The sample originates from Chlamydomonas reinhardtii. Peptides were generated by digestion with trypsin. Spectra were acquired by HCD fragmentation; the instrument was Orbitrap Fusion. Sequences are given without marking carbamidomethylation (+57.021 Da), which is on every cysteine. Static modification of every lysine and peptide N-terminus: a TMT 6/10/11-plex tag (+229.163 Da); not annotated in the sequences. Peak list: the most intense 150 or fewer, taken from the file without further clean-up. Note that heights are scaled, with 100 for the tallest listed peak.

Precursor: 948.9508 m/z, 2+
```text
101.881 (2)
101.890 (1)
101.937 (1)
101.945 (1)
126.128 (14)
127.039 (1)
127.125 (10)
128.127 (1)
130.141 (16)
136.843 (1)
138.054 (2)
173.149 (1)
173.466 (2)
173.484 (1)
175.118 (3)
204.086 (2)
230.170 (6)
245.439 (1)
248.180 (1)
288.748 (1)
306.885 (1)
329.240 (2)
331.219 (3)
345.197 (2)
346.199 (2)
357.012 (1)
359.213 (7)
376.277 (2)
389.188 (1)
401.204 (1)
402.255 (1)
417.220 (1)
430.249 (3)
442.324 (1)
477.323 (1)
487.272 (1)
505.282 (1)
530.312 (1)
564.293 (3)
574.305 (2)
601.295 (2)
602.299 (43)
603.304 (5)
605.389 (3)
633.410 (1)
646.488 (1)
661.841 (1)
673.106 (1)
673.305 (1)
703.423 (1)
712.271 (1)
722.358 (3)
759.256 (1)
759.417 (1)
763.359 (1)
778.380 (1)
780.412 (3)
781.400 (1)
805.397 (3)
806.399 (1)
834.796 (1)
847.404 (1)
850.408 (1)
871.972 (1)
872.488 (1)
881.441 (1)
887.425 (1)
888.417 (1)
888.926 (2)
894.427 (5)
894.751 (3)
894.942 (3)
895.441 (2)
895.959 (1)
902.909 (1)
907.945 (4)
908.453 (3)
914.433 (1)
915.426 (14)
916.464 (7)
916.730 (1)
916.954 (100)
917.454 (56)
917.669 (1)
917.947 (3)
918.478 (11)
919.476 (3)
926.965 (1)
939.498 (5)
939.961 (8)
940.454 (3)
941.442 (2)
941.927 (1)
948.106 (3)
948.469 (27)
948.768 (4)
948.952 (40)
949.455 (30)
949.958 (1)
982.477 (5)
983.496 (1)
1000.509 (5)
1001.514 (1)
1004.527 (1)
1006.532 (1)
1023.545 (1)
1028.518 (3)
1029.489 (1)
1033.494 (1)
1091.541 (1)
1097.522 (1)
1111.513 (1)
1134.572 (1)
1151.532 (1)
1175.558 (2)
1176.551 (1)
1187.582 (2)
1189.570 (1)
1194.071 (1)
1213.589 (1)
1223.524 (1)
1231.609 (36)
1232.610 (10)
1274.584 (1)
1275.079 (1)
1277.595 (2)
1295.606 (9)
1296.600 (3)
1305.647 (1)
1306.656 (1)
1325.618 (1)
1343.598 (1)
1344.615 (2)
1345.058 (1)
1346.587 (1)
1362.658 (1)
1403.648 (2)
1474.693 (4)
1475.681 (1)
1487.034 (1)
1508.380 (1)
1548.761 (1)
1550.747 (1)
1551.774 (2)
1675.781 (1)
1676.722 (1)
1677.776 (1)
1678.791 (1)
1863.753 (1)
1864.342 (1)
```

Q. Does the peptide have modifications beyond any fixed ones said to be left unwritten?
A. Yes. What should be reported: oxidation on M9.

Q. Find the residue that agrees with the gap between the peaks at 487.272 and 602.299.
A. The residue matching the gap of 115.027 is aspartate (D), residue mass 115.027.

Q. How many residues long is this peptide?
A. A total of 17 residues.

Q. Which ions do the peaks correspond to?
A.
reporter	126.128
reporter	127.125
reporter	128.127
reporter	130.141
y(1)	175.118
intact tag	230.170
a(1)	331.219
b(1)	359.213
a(2)	402.255
y(5)	417.220
b(2)	430.249
b(3)	487.272
y(6)	564.293
a(4)	574.305
b(4)	602.299
b(4) isotope	603.304
y(8)	722.358
y(9)-64	805.397
y(9)-64 isotope	806.399
a(7)	887.425
b(7)	915.426
precursor-64^2	916.954
precursor-64^2 isotope	917.454
y(10)-64	918.478
y(10)-64 isotope	919.476
precursor^2	948.952
precursor^2 isotope	949.455
precursor^2 2nd isotope	949.958
y(10)	982.477
a(8)	1000.509
a(8) isotope	1001.514
b(8)	1028.518
y(13)-64	1231.609
y(13)-64 isotope	1232.610
y(13)-18	1277.595
y(13)	1295.606
y(13) isotope	1296.600
y(15)-64	1403.648
y(16)-64	1474.693

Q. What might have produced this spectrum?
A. EAGDPTDIM(ox)GTFGGAGR, high

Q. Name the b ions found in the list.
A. b1, b2, b3, b4, b7 and b8.

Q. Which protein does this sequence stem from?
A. Peptidase M11 gametolysin domain-containing protein (CHLRE_17g718468v5, A0A2K3CQ46), residues 394 to 410 (not unique: other genes encoding it, 1).